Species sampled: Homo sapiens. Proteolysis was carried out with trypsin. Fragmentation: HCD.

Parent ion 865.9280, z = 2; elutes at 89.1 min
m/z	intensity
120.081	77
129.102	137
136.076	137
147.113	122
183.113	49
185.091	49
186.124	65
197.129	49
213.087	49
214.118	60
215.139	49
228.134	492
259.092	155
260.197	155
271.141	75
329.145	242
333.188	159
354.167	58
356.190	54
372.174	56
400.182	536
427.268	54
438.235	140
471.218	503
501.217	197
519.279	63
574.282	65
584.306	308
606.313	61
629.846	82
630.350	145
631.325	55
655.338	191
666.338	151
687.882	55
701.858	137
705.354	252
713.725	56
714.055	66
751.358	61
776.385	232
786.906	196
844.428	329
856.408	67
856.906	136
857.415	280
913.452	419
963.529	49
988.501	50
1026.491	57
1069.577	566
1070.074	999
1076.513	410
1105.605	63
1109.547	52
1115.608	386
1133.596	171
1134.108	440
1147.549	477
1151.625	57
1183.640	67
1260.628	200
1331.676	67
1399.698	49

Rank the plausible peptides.
(carb)-DGLAALAYHAGLSDSAR
Assignment confidence: secure, 99%

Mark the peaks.
333.188: y3, 705.354: y7, 776.385: y8, 913.452: y9, 1076.513: y10, 1147.549: y11, 574.282: y11²⁺, 1260.628: y12, 1331.676: y13, 666.338: y13²⁺, 701.858: y14²⁺, 786.906: y16²⁺, 329.145: b3, 400.182: b4, 471.218: b5, 584.306: b6, 655.338: b7, 1026.491: b10, 856.906: parent-H2O²⁺, 857.415: parent-NH3²⁺, 136.076: immonium Y

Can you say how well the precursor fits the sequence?
By calculation the m/z is 865.9265, which means an error of +1.8 ppm.

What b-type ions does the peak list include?
b3, b4, b5, b6, b7 and b10.

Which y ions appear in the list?
y3, y7, y8, y9, y10, y11, y12, y13, y14 and y16.